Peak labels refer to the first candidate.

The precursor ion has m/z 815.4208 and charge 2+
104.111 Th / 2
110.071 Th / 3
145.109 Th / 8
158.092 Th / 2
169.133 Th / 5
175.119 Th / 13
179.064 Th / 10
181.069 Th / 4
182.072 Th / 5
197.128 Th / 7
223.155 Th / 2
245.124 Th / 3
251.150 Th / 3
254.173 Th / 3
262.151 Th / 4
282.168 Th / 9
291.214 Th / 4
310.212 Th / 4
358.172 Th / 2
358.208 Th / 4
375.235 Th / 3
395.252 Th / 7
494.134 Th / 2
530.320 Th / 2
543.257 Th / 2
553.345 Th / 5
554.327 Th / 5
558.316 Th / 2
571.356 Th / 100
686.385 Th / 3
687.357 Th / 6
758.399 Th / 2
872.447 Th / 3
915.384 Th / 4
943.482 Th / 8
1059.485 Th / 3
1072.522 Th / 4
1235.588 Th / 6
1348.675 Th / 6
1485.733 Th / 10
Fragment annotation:
m/z 175.119: y1 +R
m/z 262.151: y2 +S
m/z 375.235: y3 +L
m/z 571.356: y5 +PV
m/z 686.385: y6 +D
m/z 872.447: y8 +GE
m/z 943.482: y9 +A
m/z 1072.522: y10 +E
m/z 1235.588: y11 +Y
m/z 1348.675: y12 +L
m/z 282.168: b1 +[iTRAQ4plex]-H
m/z 395.252: b2 +L
m/z 558.316: b3 +Y
m/z 687.357: b4 +E
m/z 758.399: b5 +A
m/z 1059.485: b8 +GED
m/z 158.092: y1-NH3
m/z 245.124: y2-NH3
m/z 358.208: y3-NH3
m/z 553.345: y5-H2O
m/z 554.327: y5-NH3
m/z 254.173: a1
m/z 530.320: a3
m/z 169.133: PV-CO internal
m/z 197.128: PV internal
m/z 310.212: PVL internal
m/z 110.071: imm H
m/z 145.109: intact tag
Potential peptides:
* [iTRAQ4plex]-HLYEAGEDPVLSR - 0.99
PTMs: an iTRAQ 4-plex tag on the N-terminus | Elemental formula: C69[13C]3H112N19[15N]O23 | Intensity explained: 82% | Bonds covered: 10 of 12 | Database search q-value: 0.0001 | From protein: Epididymis-specific alpha-mannosidase (Man2b2, O54782) | Residues: 929-941 | Protein's organism: Mus musculus | Measured neutral mass: 1628.827 Da | Order not shown by the fragments: G6-E7, P9-V10

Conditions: The origin of the sample is Mus musculus. Sample details: material: sperm; itraq mix: Cmtm4 knockout and wild type. The enzyme used for digestion was trypsin. The peptides were measured on Q Exactive.